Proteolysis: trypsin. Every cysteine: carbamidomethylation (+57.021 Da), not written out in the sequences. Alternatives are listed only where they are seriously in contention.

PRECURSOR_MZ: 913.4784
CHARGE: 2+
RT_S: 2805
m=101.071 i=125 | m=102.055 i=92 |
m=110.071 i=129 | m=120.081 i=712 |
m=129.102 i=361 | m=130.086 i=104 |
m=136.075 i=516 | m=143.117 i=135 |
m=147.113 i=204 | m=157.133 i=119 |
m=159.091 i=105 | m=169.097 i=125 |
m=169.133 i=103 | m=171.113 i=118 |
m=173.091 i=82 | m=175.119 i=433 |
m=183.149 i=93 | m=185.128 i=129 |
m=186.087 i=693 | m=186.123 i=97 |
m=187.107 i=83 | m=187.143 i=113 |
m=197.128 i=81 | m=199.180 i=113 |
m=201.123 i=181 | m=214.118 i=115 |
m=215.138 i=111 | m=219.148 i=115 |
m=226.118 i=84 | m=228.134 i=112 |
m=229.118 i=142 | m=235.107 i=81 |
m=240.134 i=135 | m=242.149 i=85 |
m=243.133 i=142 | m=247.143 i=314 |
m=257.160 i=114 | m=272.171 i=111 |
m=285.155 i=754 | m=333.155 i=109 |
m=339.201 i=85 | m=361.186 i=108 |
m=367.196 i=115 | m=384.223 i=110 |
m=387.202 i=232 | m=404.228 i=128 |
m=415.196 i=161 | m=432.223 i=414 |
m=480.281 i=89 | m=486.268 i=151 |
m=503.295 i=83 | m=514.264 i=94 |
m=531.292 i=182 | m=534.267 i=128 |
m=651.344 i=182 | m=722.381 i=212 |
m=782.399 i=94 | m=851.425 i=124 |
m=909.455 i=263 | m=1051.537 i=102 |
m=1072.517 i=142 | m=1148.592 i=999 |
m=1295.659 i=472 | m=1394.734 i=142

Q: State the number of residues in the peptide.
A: Length: 17 residues.

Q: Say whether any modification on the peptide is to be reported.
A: Negative.

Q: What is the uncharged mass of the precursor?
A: Computed: 1824.942 Da. Method: (m/z − 1.00728) × 2.

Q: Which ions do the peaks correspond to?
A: 147.113: y1+ +K | 367.196: y3+ +GY | 480.281: y4+ +I | 651.344: y6+ +GN | 722.381: y7+ +A | 851.425: y8+ +E | 1051.537: y10+ +SL | 1148.592: y11+ +P | 1295.659: y12+ +F | 1394.734: y13+ +V | 186.087: b2+ +AN | 285.155: b3+ +V | 432.223: b4+ +F | 531.292: b5+ +V | 129.102: y1-H2O+ | 130.086: y1-NH3+ | 415.196: b4-NH3+ | 514.264: b5-NH3+ | 257.160: a3+ | 404.228: a4+ | 503.295: a5+ | 143.117: IG-CO internal | 171.113: IG internal | 186.123: NV-CO internal | 201.123: SL internal | 214.118: NV internal | 215.138: LE-CO internal | 219.148: VF-CO internal | 228.134: NI internal | 243.133: LE internal | 247.143: VF internal | 361.186: NVF internal | 102.055: Imm-E | 120.081: Imm-F | 136.075: Imm-Y

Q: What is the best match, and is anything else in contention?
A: ANVFVFPSLEAGNIGYK, 99%

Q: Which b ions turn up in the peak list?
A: b2, b3, b4 and b5.